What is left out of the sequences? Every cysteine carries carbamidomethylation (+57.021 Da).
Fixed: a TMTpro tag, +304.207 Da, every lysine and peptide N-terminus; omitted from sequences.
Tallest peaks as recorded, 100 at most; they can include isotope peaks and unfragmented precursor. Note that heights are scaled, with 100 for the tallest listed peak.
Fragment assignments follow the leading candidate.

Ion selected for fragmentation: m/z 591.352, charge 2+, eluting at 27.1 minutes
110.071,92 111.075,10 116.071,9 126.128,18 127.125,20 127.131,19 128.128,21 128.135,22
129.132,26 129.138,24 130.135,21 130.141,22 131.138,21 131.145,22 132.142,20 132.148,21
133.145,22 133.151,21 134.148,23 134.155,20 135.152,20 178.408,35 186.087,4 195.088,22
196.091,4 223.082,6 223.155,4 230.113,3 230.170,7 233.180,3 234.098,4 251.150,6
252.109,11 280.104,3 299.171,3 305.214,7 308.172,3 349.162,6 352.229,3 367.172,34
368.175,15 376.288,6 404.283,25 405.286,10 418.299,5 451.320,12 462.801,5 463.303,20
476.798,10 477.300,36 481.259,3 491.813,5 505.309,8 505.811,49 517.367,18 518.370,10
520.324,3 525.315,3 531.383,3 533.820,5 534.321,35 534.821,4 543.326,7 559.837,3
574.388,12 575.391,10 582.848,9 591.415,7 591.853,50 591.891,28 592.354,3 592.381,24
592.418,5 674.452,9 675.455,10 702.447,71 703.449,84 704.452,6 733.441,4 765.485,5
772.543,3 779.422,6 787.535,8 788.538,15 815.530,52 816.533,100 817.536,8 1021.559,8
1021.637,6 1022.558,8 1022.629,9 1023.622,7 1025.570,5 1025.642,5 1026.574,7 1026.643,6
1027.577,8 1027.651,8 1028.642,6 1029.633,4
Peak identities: 116.071 = y1, 230.113 = y3, 367.172 = y4, 404.283 = b1, 517.367 = b2, 574.388 = b3, 702.447 = b4, 815.530 = b5, 476.798 = b6^2+, 505.309 = b7^2+, 533.820 = b8^2+, 349.162 = y4-H2O, 376.288 = a1, 674.452 = a4, 787.535 = a5, 252.109 = internal-HGG, 299.171 = internal-LGQ, 308.172 = internal-LHG, 110.071 = Imm-H, 305.214 = tag ion, 126.128 = tag reporter, 127.125 = tag reporter, 127.131 = tag reporter, 128.128 = tag reporter, 128.135 = tag reporter, 129.132 = tag reporter, 129.138 = tag reporter, 130.135 = tag reporter, 130.141 = tag reporter, 131.138 = tag reporter, 131.145 = tag reporter, 132.142 = tag reporter, 132.148 = tag reporter, 133.145 = tag reporter, 133.151 = tag reporter, 134.148 = tag reporter, 134.155 = tag reporter, 135.152 = tag reporter, 111.075 = Imm-H 13C, 368.175 = y4 13C, 405.286 = b1 13C, 518.370 = b2 13C
Potential peptides:
* VLGQLHGGP (99%)
Formula: C47[13C]7H89N13[15N]2O14 | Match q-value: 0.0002 | Neutral mass: 1180.689 Da | Peptide ends: one end was not made by the enzyme

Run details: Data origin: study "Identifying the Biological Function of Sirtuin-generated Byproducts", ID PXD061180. The sample under study is from Homo sapiens. Conditions of this sample: strain: HCT116; material: cell lysate; extract: soluble fraction after 48-58 °C heat gradient; multiplexed treatments: water control, O-acetyl-ADP-ribose, ADP-ribose, nicotinamide, NAD, AMP (1 mM each). For digestion, trypsin was used. Note that the data were acquired on Orbitrap Fusion Lumos with HCD fragmentation.